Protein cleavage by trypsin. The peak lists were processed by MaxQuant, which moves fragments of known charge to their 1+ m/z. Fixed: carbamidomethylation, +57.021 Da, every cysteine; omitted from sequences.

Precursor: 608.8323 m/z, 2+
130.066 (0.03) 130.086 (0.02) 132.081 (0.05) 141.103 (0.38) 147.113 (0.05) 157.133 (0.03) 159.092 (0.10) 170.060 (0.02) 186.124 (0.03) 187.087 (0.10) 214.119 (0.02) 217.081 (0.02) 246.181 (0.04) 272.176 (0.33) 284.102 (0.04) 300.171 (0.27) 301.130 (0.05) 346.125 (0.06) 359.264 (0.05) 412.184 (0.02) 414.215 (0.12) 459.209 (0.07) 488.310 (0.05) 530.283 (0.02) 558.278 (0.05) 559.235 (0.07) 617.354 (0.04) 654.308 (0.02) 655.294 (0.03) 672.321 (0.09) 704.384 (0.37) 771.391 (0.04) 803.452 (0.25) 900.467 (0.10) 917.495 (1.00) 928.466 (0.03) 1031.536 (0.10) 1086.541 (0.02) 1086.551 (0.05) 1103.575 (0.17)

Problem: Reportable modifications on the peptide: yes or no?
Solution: Negative.

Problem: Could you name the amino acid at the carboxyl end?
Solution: Lysine, i.e. K.

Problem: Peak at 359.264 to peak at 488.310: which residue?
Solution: Observed 129.046, residue mass 129.043, matched to glutamate (E).

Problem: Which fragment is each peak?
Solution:
y1-NH3 130.086
y1 147.113
imm(W) 159.092
internal NV-CO 186.124
internal NV 214.119
internal SE 217.081
y2 246.181
a2 272.176
b2 300.171
internal WN 301.130
internal SEE 346.125
y3 359.264
b3 414.215
internal SEEL 459.209
y4 488.310
y5 617.354
y6 704.384
y7 803.452
y8-NH3 900.467
y8 917.495
y9-NH3 1086.551
y9 1103.575

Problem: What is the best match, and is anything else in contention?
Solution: LWNVSEELVK [firm]